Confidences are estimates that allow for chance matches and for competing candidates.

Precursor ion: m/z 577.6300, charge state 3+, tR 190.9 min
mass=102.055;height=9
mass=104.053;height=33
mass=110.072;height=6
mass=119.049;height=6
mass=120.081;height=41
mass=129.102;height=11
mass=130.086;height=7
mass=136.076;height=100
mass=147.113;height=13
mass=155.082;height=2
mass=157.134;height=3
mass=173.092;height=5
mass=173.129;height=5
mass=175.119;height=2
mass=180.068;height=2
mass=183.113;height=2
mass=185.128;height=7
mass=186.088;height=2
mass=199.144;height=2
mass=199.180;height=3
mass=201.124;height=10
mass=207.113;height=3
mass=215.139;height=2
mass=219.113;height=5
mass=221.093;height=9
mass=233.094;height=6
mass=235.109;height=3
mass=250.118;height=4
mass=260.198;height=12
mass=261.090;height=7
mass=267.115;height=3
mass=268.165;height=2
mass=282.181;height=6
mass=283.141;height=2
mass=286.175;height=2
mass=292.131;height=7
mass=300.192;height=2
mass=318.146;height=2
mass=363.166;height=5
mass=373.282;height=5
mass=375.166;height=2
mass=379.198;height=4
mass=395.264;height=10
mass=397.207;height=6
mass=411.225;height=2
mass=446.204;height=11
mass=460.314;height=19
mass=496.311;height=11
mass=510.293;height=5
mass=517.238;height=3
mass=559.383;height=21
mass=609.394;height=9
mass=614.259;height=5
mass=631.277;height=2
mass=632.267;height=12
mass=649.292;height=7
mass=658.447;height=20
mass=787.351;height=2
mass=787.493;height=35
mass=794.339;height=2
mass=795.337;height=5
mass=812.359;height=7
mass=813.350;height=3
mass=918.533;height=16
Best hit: YGAATANYMEVVSLLK as its M+1 isotope (0.85)
PTMs: none | Elemental formula: C78H124N18O24S | Share of listed intensity explained: 73% | From protein: Glycerol-3-phosphate dehydrogenase, mitochondrial (GPD2, P43304) | Observed mass: 1729.868 Da (M+1 peak) | Order taken from the database: Y1-G2, T5-N7
Assignments:
mass=102.055;height=9 imm. E
mass=104.053;height=33 imm. M
mass=110.072;height=6 none
mass=119.049;height=6 none
mass=120.081;height=41 none
mass=129.102;height=11 y1-H2O
mass=130.086;height=7 y1-NH3
mass=136.076;height=100 imm. Y
mass=147.113;height=13 y1
mass=155.082;height=2 int. AT-H2O
mass=157.134;height=3 none
mass=173.092;height=5 int. AT
mass=173.129;height=5 int. SL-CO
mass=175.119;height=2 none
mass=180.068;height=2 none
mass=183.113;height=2 int. SL-H2O
mass=185.128;height=7 none
mass=186.088;height=2 int. AN
mass=199.144;height=2 int. VV
mass=199.180;height=3 none
mass=201.124;height=10 int. SL
mass=207.113;height=3 none
mass=215.139;height=2 none
mass=219.113;height=5 none
mass=221.093;height=9 b2
mass=233.094;height=6 int. ME-CO
mass=235.109;height=3 none
mass=250.118;height=4 none
mass=260.198;height=12 y2
mass=261.090;height=7 int. ME
mass=267.115;height=3 none
mass=268.165;height=2 int. VVS-H2O
mass=282.181;height=6 int. VSL-H2O
mass=283.141;height=2 none
mass=286.175;height=2 int. VVS
mass=292.131;height=7 b3
mass=300.192;height=2 int. VSL
mass=318.146;height=2 none
mass=363.166;height=5 b4
mass=373.282;height=5 y3
mass=375.166;height=2 none
mass=379.198;height=4 none
mass=395.264;height=10 none
mass=397.207;height=6 none
mass=411.225;height=2 none
mass=446.204;height=11 b5-H2O
mass=460.314;height=19 y4
mass=496.311;height=11 none
mass=510.293;height=5 none
mass=517.238;height=3 b6-H2O
mass=559.383;height=21 y5
mass=609.394;height=9 none
mass=614.259;height=5 none
mass=631.277;height=2 none
mass=632.267;height=12 b7-NH3
mass=649.292;height=7 b7
mass=658.447;height=20 y6
mass=787.351;height=2 none
mass=787.493;height=35 y7
mass=794.339;height=2 none
mass=795.337;height=5 b8-NH3
mass=812.359;height=7 b8
mass=813.350;height=3 none
mass=918.533;height=16 y8

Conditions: Species of origin: Homo sapiens. The sample: material: formalin-fixed paraffin-embedded tumor tissue; clinical group: diffuse large B-cell lymphoma; mixed: patient tumor and super-SILAC cell line standard; extract: tryptic peptides, strong anion exchange fractionation. Protein cleavage by trypsin. Fragmentation technique: HCD.